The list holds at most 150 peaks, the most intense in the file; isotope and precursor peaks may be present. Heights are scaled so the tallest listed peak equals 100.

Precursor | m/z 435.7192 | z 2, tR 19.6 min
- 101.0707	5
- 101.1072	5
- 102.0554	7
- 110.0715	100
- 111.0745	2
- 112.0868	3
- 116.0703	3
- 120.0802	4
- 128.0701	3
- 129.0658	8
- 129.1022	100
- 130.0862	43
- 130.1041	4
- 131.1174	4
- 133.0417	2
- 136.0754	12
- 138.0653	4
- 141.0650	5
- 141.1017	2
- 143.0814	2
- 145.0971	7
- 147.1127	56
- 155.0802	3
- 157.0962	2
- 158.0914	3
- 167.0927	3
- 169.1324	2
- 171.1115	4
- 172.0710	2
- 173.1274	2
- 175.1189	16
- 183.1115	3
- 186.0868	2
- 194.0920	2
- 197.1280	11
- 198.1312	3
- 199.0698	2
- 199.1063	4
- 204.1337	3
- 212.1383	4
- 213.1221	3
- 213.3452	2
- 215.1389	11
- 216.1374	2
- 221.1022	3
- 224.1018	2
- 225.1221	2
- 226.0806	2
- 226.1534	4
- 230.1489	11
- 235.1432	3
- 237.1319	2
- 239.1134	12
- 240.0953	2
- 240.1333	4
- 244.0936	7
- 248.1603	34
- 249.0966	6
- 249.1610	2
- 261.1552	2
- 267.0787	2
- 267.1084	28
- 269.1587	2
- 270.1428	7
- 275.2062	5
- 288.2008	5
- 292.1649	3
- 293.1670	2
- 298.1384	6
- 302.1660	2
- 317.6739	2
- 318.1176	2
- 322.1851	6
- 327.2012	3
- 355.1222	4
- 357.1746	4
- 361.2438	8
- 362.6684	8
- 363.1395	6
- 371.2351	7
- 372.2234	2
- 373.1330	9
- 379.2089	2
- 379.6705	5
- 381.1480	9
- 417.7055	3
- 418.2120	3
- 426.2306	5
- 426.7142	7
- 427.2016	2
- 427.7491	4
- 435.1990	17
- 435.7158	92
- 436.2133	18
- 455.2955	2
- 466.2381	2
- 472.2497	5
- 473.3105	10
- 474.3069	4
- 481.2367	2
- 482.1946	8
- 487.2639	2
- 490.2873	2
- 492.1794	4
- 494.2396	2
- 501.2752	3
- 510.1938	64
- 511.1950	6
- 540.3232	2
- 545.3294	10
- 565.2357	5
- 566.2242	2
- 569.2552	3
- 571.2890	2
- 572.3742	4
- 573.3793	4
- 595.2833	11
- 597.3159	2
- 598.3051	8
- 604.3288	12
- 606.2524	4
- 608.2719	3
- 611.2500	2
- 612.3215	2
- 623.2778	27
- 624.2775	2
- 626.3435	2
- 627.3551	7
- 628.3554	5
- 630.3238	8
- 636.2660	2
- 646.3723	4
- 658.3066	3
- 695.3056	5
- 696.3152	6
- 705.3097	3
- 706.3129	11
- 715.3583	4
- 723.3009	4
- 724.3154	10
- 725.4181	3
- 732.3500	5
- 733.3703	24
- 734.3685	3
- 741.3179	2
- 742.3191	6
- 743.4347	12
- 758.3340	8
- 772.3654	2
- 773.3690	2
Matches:
* QDHELTK (prob. 70%)
* something else (prob. 30%)
Precursor neutral mass: 869.424 Da
Fragment assignments: 110.0715 is Imm-H; 129.1022 is y1-H2O; 435.7158 is precursor²⁺; 510.1938 is b4; 147.1127 is y1; 130.0862 is y1-NH3; 248.1603 is y2; 267.1084 is int. HE; 623.2778 is b5; 436.2133 is precursor²⁺ iso1; 239.1134 is int. HE-CO; 197.1280 is int. LT-H2O; 706.3129 is b6-H2O; 215.1389 is int. LT; 595.2833 is a5; 230.1489 is y2-H2O; 724.3154 is b6; 381.1480 is b3; 362.6684 is b6²⁺; 361.2438 is y3; 627.3551 is y5; 102.0554 is Imm-E; 244.0936 is b2; 426.7142 is precursor-H2O²⁺; 249.0966 is int. HE-H2O; 363.1395 is b3-H2O; 511.1950 is b4 iso1; 101.0707 is a1; 101.1072 is Imm-K; 628.3554 is y5 iso1; 606.2524 is b5-NH3; 130.1041 is y1-H2O iso1; 492.1794 is b4-H2O; 198.1312 is int. LT-H2O iso1; 111.0745 is Imm-H iso1; 624.2775 is b5 iso1; 249.1610 is y2 iso1; 237.1319 is y4-NH3²⁺; 226.0806 is b2-H2O; 427.2016 is precursor-NH3²⁺; 481.2367 is int. HELT; 490.2873 is y4
Apparently also in the isolation window: KPTPSTLK (2+), giving 226.1534 is b2; 327.2012 is b3; 545.3294 is y5; 646.3723 is y6; 725.4181 is b7

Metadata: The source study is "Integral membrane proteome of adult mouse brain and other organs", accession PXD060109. Derived from Mus musculus. Conditions of this sample: genotype: wild type; material: bladder; extract: integral membrane fraction (carbonate-extracted); time: adult. enzyme=trypsin.